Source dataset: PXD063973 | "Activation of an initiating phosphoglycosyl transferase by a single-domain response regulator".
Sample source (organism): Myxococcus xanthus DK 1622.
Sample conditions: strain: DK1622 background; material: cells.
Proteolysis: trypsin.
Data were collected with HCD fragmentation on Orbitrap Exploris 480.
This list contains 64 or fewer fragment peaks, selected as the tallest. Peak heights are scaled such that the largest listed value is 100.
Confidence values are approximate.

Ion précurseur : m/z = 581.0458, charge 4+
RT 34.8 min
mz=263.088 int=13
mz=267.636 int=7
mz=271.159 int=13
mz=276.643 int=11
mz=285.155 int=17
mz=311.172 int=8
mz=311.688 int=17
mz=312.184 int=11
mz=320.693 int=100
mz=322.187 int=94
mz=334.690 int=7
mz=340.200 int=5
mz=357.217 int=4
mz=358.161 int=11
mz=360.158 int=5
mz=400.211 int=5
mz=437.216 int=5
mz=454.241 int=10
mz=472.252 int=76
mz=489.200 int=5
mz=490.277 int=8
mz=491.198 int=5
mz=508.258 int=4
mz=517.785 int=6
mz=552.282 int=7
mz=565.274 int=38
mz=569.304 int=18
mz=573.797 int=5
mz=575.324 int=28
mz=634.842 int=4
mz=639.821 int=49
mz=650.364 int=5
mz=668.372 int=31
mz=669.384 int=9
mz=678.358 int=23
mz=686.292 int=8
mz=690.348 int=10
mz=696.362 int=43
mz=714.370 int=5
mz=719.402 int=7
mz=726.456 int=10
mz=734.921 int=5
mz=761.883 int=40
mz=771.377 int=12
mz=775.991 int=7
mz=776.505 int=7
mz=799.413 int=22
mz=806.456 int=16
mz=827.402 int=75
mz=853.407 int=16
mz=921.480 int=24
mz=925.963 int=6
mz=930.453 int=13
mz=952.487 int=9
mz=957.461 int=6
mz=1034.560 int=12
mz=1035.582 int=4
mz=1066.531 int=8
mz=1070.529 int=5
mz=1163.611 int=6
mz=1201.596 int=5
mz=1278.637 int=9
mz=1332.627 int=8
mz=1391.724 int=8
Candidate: AGTKNPVMMLDEIDKLGADFR
How sure: very strong
Modified residues: none | Mass error: -0.6 ppm | Share of listed intensity explained: 68% | Cleavages seen: 14 of 20 | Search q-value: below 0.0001 | Order taken from the database: A1-N5, G17-A18, F20-R21
Fragment annotation:
mz=263.088 int=13 (MM internal)
mz=267.636 int=7 (n/a)
mz=271.159 int=13 (n/a)
mz=276.643 int=11 (b_6-NH3^2)
mz=285.155 int=17 (b_6^2)
mz=311.172 int=8 (NPV internal)
mz=311.688 int=17 (n/a)
mz=312.184 int=11 (n/a)
mz=320.693 int=100 (n/a)
mz=322.187 int=94 (y_2)
mz=334.690 int=7 (b_7^2)
mz=340.200 int=5 (b_4-H2O)
mz=357.217 int=4 (n/a)
mz=358.161 int=11 (LDE internal)
mz=360.158 int=5 (MLD internal)
mz=400.211 int=5 (b_8^2)
mz=437.216 int=5 (y_3)
mz=454.241 int=10 (b_5-H2O)
mz=472.252 int=76 (b_5)
mz=489.200 int=5 (MLDE internal)
mz=490.277 int=8 (n/a)
mz=491.198 int=5 (MMLD internal)
mz=508.258 int=4 (n/a)
mz=517.785 int=6 (y_9^2)
mz=552.282 int=7 (b_6-NH3)
mz=565.274 int=38 (y_5)
mz=569.304 int=18 (b_6)
mz=573.797 int=5 (y_10-NH3^2)
mz=575.324 int=28 (n/a)
mz=634.842 int=4 (n/a)
mz=639.821 int=49 (y_11^2)
mz=650.364 int=5 (b_7-H2O)
mz=668.372 int=31 (b_7)
mz=669.384 int=9 (n/a)
mz=678.358 int=23 (y_6)
mz=686.292 int=8 (n/a)
mz=690.348 int=10 (n/a)
mz=696.362 int=43 (y_12^2)
mz=714.370 int=5 (n/a)
mz=719.402 int=7 (n/a)
mz=726.456 int=10 (n/a)
mz=734.921 int=5 (n/a)
mz=761.883 int=40 (y_13^2)
mz=771.377 int=12 (n/a)
mz=775.991 int=7 (n/a)
mz=776.505 int=7 (n/a)
mz=799.413 int=22 (b_8)
mz=806.456 int=16 (y_7)
mz=827.402 int=75 (y_14^2)
mz=853.407 int=16 (n/a)
mz=921.480 int=24 (y_8)
mz=925.963 int=6 (n/a)
mz=930.453 int=13 (b_9)
mz=952.487 int=9 (n/a)
mz=957.461 int=6 (n/a)
mz=1034.560 int=12 (y_9)
mz=1035.582 int=4 (n/a)
mz=1066.531 int=8 (n/a)
mz=1070.529 int=5 (n/a)
mz=1163.611 int=6 (y_10)
mz=1201.596 int=5 (n/a)
mz=1278.637 int=9 (y_11)
mz=1332.627 int=8 (n/a)
mz=1391.724 int=8 (y_12)